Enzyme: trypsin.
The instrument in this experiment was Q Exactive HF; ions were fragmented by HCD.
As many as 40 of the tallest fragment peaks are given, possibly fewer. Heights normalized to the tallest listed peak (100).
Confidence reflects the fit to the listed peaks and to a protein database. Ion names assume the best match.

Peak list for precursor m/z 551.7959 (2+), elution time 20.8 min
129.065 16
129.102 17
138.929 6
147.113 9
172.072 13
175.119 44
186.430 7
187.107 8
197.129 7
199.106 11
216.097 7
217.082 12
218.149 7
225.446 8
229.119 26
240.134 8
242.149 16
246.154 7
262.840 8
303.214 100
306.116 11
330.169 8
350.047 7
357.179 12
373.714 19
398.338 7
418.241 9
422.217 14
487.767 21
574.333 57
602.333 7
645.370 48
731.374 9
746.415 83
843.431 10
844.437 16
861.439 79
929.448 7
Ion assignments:
175.119,y1 +R
303.214,y2 +K
418.241,y3 +D
574.333,y5 +GV
645.370,y6 +A
746.415,y7 +T
373.714,y7++
861.439,y8 +D
487.767,y9++ +L
129.065,b2 +GA
242.149,b3 +L
357.179,b4 +D
843.431,y8-H2O
422.217,y8-H2O++
217.082,internal-DT
229.119,internal-LD
Possible peptides:
#1 GALDTAGVDKR (confident, 99%)
Molecular formula: C45H79N15O17 | Theoretical neutral mass: 1101.5778 Da | Explained intensity: 74% | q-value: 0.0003 | Neutral mass: 1101.577 Da | Order taken from the database: G1-A2, G7-V8